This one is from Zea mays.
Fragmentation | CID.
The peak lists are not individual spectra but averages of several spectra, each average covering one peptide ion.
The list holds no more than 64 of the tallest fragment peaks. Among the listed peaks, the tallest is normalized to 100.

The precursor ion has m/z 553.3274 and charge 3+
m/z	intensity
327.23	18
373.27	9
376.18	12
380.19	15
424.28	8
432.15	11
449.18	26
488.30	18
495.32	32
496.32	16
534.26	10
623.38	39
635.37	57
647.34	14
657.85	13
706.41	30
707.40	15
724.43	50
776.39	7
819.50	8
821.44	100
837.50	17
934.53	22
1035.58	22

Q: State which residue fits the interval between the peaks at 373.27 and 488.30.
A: The separation is 115.03, consistent with aspartate (D) at residue mass 115.03.

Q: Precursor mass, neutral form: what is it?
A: 1656.960 Da, from (m/z − 1.00728) × 3.

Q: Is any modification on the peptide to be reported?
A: No, nothing to report.

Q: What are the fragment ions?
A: [(821.44, "y6"), (635.37, "y5"), (724.43, "b7"), (623.38, "b6"), (495.32, "b5"), (706.41, "b7-H2O"), (449.18, "internal WFD"), (1035.58, "y8"), (934.53, "y7"), (488.30, "y4"), (327.23, "b3"), (837.50, "b8"), (496.32, "b5 13C"), (707.40, "b7-NH3"), (657.85, "y11-NH3++"), (376.18, "internal FDI"), (373.27, "y3"), (424.28, "b4"), (819.50, "b8-H2O")]

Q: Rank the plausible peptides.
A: KVVPAQTLWFDILK, 99%

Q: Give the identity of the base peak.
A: Ion y6 is the peak at m/z 821.44: the last 6 residues (WFDILK), charge 1+.

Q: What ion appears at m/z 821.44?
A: m/z 821.44 = y6; the last 6 residues (WFDILK), charge 1+.

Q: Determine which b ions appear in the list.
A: b3, b4, b5, b6, b7 and b8.